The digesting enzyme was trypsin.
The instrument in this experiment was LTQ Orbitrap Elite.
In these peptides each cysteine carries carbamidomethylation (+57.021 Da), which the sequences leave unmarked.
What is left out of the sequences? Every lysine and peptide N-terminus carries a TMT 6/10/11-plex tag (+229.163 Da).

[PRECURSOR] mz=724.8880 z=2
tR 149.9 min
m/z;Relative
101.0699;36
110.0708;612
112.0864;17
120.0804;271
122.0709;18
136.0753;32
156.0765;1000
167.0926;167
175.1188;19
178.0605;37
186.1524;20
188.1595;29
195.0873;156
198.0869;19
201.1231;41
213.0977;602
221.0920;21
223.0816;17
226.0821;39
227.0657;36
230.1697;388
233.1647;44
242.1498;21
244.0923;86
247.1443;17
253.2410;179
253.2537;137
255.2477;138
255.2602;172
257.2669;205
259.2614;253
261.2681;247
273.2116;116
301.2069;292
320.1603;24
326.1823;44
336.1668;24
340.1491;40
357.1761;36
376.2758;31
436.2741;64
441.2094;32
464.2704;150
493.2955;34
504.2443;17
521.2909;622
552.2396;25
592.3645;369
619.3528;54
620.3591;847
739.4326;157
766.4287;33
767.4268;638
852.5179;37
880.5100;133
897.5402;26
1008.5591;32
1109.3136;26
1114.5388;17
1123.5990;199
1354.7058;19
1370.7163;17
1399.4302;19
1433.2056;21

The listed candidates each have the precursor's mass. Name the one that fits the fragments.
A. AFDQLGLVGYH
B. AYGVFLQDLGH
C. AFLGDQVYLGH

Option: B; peptide: AYGVFLQDLGH.

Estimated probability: 0.99
Peak assignments:
101.0699 → Q immonium
110.0708 → H immonium
120.0804 → F immonium
136.0753 → Y immonium
156.0765 → y1
195.0873 → y2-H2O
213.0977 → y2
221.0920 → internal-YG
230.1697 → intact tag
242.1498 → internal-LQ
244.0923 → internal-QD
247.1443 → internal-VF
273.2116 → a1
301.2069 → b1
320.1603 → internal-YGV
326.1823 → y3
357.1761 → internal-LQD
436.2741 → a2
441.2094 → y4
464.2704 → b2
493.2955 → a3
504.2443 → internal-FLQD
521.2909 → b3
552.2396 → y5-NH3
592.3645 → a4
620.3591 → b4
739.4326 → a5
767.4268 → b5
852.5179 → a6
880.5100 → b6
1123.5990 → b8